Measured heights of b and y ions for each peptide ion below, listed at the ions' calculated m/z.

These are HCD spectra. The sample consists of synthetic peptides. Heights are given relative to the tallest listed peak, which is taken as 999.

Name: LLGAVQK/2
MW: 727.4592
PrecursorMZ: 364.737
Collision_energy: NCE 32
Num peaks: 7
147.113 491 y1
227.175 203 b2
275.171 394 y2
374.240 226 y3
445.277 102 y4
502.298 999 y5
615.382 469 y6

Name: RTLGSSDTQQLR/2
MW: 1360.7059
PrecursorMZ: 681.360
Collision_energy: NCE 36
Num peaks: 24
175.119 442 y1
258.156 42 b2
288.203 76 y2
359.180 13 b7^2+
371.240 42 b3
409.704 68 b8^2+
416.262 23 y3
473.733 19 b9^2+
515.294 56 b5
537.762 18 b10^2+
544.320 37 y4
602.326 63 b6
645.368 999 y5
717.353 859 b7
760.395 51 y6
818.400 169 b8
847.427 57 y7
934.459 78 y8
946.459 247 b9
991.480 261 y9
1074.517 223 b10
1104.564 250 y10
1187.601 146 b11
1205.612 290 y11

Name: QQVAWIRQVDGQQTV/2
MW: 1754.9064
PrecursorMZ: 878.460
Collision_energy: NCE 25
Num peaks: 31
118.086 124 y1
219.134 479 y2
257.124 999 b2
347.193 698 y3
356.193 521 b3
427.230 351 b4
475.251 89 y4
532.273 216 y5
555.314 34 b9^2+
612.828 49 b10^2+
613.309 279 b5
641.339 124 b11^2+
647.299 296 y6
705.368 419 b12^2+
726.393 196 b6
769.397 823 b13^2+
814.431 45 y14^2+
819.921 765 b14^2+
874.427 130 y8
882.494 225 b7
1010.553 151 b8
1030.528 860 y9
1109.621 784 b9
1143.612 698 y10
1224.648 615 b10
1281.670 240 b11
1329.691 661 y11
1400.728 624 y12
1409.728 596 b12
1499.797 384 y13
1537.787 108 b13

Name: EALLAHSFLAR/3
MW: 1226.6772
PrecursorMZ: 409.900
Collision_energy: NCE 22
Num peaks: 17
175.119 18 y1
180.124 6 y3^2+
201.087 33 b2
246.156 34 y2
253.658 1 y4^2+
314.171 5 b3
359.240 61 y3
365.703 336 y6^2+
401.222 999 y7^2+
457.764 976 y8^2+
506.309 49 y4
514.306 344 y9^2+
549.825 44 y10^2+
593.341 193 y5
730.399 31 y6
801.437 21 y7
914.521 2 y8

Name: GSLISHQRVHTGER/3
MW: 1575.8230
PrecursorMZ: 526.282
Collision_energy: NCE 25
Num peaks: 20
145.061 29 b2
175.119 46 y1
258.145 159 b3
361.183 11 y3
371.229 46 b4
427.733 50 y7^2+
440.243 39 b8^2+
458.261 14 b5
462.231 45 y4
489.778 37 b9^2+
491.762 142 y8^2+
558.307 44 b10^2+
560.292 257 y9^2+
595.320 48 b6
599.290 50 y5
603.808 999 y10^2+
660.350 553 y11^2+
698.358 30 y6
701.863 74 b13^2+
716.892 158 y12^2+

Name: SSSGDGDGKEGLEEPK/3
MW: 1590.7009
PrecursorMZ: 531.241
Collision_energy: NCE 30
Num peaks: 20
147.113 40 y1
175.071 269 b2
244.166 350 y2
373.208 32 y3
434.152 11 b5
465.251 9 y8^2+
493.761 136 y9^2+
502.251 43 y4
551.275 32 y10^2+
579.786 230 y11^2+
615.335 11 y5
637.299 144 y12^2+
665.810 410 y13^2+
672.356 95 y6
709.326 999 y14^2+
752.842 165 y15^2+
801.399 91 y7
986.515 36 y9
1101.542 8 y10
1158.564 9 y11

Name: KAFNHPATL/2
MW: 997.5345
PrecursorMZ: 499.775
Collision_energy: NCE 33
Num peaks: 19
132.102 127 y1
200.139 50 b2
233.150 512 y2
299.658 105 b5^2+
304.187 32 y3
347.208 21 b3
348.185 69 b6^2+
383.703 358 b7^2+
401.239 393 y4
434.227 161 b8^2+
461.251 32 b4
538.298 66 y5
598.310 999 b5
652.341 57 y6
695.362 36 b6
766.399 175 b7
799.410 162 y7
867.447 38 b8
870.447 293 y8

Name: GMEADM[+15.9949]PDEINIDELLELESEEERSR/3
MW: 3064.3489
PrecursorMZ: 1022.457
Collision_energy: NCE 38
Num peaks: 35
175.119 434 y1
189.069 574 b2
209.630 57 y3^2+
262.151 214 y2
274.151 77 y4^2+
318.112 374 b3
338.672 45 y5^2+
389.149 70 b4
418.252 209 y3
446.710 158 y7^2+
504.176 112 b5
547.295 213 y4
567.773 181 y9^2+
632.294 80 y10^2+
651.211 53 b6
676.337 117 y5
688.836 111 y11^2+
745.378 245 y12^2+
805.380 39 y6
809.900 856 y13^2+
867.413 163 y14^2+
892.412 270 y7
923.955 149 y15^2+
980.977 359 y16^2+
1021.454 102 y8
1037.519 309 y17^2+
1102.040 443 y18^2+
1134.539 182 y9
1159.553 162 y19^2+
1208.080 999 y20^2+
1263.581 89 y10
1281.597 57 y21^2+
1376.665 98 y11
1489.749 60 y12
1618.792 51 y13

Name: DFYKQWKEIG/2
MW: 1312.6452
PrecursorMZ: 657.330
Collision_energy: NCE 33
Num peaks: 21
189.123 584 y2
263.103 999 b2
318.166 73 y3
426.166 181 b3
434.703 4 b6^2+
444.751 141 y7^2+
446.261 296 y4
498.751 51 b7^2+
526.282 221 y8^2+
554.261 566 b4
563.272 900 b8^2+
599.816 108 y9^2+
619.814 242 b9^2+
632.340 157 y5
682.320 287 b5
760.399 112 y6
868.399 207 b6
888.494 188 y7
996.494 62 b7
1051.557 85 y8
1125.536 83 b8

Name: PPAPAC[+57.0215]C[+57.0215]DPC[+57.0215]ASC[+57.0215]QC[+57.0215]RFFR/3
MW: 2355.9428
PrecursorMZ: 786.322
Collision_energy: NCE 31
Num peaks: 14
175.119 124 y1
195.113 103 b2
266.150 164 b3
744.818 999 y11^2+
754.301 125 b7
802.332 37 y12^2+
869.328 208 b8
882.347 41 y13^2+
962.362 70 y14^2+
997.881 56 y15^2+
1046.407 200 y16^2+
1081.926 54 y17^2+
1130.452 86 y18^2+
1488.629 41 y11

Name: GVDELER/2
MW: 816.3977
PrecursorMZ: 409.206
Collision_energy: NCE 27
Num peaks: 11
157.097 192 b2
175.119 65 y1
272.124 38 b3
304.162 58 y2
331.161 9 y5^2+
380.695 7 y6^2+
401.167 6 b4
417.246 140 y3
546.288 171 y4
643.293 35 b6
661.315 999 y5

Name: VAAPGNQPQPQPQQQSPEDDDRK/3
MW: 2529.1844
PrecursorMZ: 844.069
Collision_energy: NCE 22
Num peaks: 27
171.113 608 b2
242.150 555 b3
303.214 91 y2
339.203 33 b4
437.699 67 y7^2+
481.215 109 y8^2+
510.267 48 b6
533.268 67 y4
545.244 51 y9^2+
609.273 54 y10^2+
638.326 273 b7
721.829 450 y12^2+
777.337 56 y6
834.385 407 y14^2+
863.437 95 b9
874.390 154 y7
946.940 971 y16^2+
961.422 45 y8
1010.970 118 y17^2+
1067.991 54 y18^2+
1088.548 133 b11
1096.502 147 y19^2+
1145.028 999 y20^2+
1180.547 243 y21^2+
1216.065 52 y22^2+
1217.539 52 y10
1442.651 47 y12

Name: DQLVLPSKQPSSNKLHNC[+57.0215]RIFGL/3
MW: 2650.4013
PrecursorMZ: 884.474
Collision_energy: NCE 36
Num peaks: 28
132.102 5 y1
189.123 4 y2
244.093 999 b2
357.177 799 b3
440.229 5 y7^2+
456.245 174 b4
508.758 33 y8^2+
565.300 8 y9^2+
569.329 15 b5
605.377 19 y5
629.348 8 y10^2+
686.369 5 y11^2+
729.885 13 y12^2+
765.408 50 y6
773.401 11 y13^2+
821.928 145 y14^2+
879.451 92 y7
885.957 13 y15^2+
950.005 32 y16^2+
993.521 29 y17^2+
1016.509 138 y8
1042.047 211 y18^2+
1098.589 66 y19^2+
1129.594 57 y9
1148.123 19 y20^2+
1204.665 15 y21^2+
1257.688 15 y10
1371.731 8 y11

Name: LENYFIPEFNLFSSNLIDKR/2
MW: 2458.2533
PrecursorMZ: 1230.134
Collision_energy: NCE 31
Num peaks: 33
175.119 162 y1
243.134 153 b2
303.214 848 y2
357.177 504 b3
418.241 138 y3
520.240 418 b4
531.325 62 y4
644.409 37 y5
667.309 692 b5
727.394 37 y12^2+
758.452 44 y6
780.393 264 b6
791.915 12 y13^2+
840.441 513 y14^2+
845.484 76 y7
877.445 5 b7
896.983 141 y15^2+
932.516 176 y8
970.517 31 y16^2+
1006.488 4 b8
1052.049 27 y17^2+
1079.584 182 y9
1109.071 19 y18^2+
1153.556 5 b9
1173.592 5 y19^2+
1192.668 80 y10
1306.711 126 y11
1380.683 13 b11
1453.780 93 y12
1582.822 38 y13
1679.875 999 y14
1792.959 61 y15
1940.028 13 y16